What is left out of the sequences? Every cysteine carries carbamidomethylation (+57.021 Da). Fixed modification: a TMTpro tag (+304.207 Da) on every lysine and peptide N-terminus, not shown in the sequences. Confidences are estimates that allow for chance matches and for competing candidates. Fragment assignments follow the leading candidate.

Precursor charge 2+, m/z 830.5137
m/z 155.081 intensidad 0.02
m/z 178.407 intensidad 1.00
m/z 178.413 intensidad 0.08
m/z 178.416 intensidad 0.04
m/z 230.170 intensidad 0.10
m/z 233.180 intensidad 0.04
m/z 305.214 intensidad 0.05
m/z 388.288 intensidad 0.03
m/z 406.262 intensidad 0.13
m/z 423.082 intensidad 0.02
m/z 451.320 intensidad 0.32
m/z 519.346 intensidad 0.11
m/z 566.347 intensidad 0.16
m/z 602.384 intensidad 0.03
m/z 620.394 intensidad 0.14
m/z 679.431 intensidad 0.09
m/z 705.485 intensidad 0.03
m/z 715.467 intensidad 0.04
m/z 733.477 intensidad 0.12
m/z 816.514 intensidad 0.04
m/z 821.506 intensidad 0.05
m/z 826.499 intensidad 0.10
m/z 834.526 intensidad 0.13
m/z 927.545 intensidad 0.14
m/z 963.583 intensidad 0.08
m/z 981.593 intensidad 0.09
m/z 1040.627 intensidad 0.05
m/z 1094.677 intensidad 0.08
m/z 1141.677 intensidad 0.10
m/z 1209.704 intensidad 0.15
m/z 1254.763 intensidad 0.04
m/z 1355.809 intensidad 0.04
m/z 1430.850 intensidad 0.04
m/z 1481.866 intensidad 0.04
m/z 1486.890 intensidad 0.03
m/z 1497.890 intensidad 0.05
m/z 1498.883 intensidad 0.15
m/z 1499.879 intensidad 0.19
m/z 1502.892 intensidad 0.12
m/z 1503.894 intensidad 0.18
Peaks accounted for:
whole tag	305.214
b1	406.262
y1	451.320
b2	519.346
b3-H2O	602.384
b3	620.394
a4	705.485
b4-H2O	715.467
b4	733.477
precursor-H2O^2	821.506
y5	927.545
y6	1040.627
y7	1141.677
b8	1209.704
y8	1254.763
Match: TLTLSLFEK
Reliability: 99%
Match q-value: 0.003
Protein: Limbin (EVC2, Q86UK5)
Species: Homo sapiens

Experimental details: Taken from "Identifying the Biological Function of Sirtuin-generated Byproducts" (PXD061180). This sample is of Homo sapiens origin. Experimental condition: strain: HCT116; material: cell lysate; extract: soluble fraction after 48-58 °C heat gradient; multiplexed treatments: water control, O-acetyl-ADP-ribose, ADP-ribose, nicotinamide, NAD, AMP (1 mM each). Peptides were generated by digestion with trypsin. The mass spectrometer used was Orbitrap Fusion Lumos, with HCD as the fragmentation method.